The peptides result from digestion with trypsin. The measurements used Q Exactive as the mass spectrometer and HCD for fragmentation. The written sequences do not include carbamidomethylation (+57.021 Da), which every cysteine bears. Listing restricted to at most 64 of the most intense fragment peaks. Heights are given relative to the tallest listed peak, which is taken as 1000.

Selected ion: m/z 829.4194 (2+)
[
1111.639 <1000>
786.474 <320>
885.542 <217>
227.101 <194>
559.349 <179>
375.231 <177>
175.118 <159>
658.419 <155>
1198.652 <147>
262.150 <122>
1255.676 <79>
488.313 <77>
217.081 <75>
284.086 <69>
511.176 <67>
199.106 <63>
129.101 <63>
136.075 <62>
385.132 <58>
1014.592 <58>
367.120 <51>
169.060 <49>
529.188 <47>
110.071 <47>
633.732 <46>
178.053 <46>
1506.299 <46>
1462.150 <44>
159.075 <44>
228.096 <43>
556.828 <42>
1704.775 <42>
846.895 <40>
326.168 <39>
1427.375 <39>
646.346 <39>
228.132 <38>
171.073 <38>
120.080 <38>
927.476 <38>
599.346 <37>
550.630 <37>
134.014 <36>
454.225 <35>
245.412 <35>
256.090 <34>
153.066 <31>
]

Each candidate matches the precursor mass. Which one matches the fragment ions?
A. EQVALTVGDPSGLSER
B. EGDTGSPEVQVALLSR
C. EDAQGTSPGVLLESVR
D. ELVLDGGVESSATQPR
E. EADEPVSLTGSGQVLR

Option B. Matched b and y ions per candidate: 1 for A, 11 for B, 1 for C, 1 for D and 1 for E.

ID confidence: very strong, 99%
Ion assignments:
1111.639	y10
786.474	y7
885.542	y8
227.101	PE internal
559.349	y5
375.231	y3
175.118	y1
658.419	y6
1198.652	y11
262.150	y2
1255.676	y12
488.313	y4
217.081	DT internal
284.086	b3-H2O
199.106	PE-CO internal
385.132	b4-H2O
1014.592	y9
169.060	b2-H2O
529.188	b6-H2O
159.075	a2
326.168	PEV internal
228.132	VQ internal
454.225	PEVQ internal